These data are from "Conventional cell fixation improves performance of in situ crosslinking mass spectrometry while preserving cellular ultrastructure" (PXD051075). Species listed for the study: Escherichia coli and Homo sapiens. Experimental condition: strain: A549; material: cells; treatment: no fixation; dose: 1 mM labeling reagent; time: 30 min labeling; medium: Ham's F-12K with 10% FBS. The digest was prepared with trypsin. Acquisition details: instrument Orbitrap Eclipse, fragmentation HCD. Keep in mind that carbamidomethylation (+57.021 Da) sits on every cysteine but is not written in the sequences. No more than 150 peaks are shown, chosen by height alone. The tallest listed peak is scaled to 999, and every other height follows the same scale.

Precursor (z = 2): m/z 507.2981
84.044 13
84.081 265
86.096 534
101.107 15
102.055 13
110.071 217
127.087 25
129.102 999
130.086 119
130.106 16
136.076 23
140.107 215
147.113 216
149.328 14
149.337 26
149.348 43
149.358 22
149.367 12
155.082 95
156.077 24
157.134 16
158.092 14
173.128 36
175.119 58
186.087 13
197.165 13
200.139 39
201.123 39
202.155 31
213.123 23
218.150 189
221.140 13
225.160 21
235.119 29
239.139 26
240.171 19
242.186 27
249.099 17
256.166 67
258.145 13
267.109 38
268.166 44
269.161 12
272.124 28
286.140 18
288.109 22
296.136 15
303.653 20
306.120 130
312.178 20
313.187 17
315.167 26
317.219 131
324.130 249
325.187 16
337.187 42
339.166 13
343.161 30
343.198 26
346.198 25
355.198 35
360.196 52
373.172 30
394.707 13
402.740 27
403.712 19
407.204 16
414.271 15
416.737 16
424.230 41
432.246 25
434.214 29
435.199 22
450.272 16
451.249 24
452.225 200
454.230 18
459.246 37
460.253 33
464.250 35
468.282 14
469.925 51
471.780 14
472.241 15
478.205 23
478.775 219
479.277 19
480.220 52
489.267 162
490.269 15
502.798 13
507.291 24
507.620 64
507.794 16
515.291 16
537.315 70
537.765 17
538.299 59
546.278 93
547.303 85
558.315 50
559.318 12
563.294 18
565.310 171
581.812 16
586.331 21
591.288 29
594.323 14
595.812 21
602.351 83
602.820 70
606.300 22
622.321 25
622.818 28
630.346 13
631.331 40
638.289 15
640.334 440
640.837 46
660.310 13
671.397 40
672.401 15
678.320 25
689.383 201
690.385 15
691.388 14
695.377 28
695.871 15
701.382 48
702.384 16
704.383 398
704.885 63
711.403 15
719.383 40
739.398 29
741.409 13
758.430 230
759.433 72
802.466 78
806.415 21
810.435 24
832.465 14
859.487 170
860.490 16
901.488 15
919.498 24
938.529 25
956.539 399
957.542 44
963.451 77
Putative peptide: AK(+56.03)SIVFHR, 0.70; or none of these, 0.30
Precursor neutral mass: 1012.582 Da
Assignments: y1 at 175.119; y2 at 312.178; y3 at 459.246; y4 at 558.315; y5 at 671.397; y6 at 758.430; y7++ at 471.780; b2 at 256.166; b3 at 343.198; y1-NH3 at 158.092; y6-NH3 at 741.409; b2-NH3 at 239.139; b3-H2O at 325.187; immonium L/I at 86.096; immonium H at 110.071; y4 iso1 at 559.318; y5 iso1 at 672.401; y6 iso1 at 759.433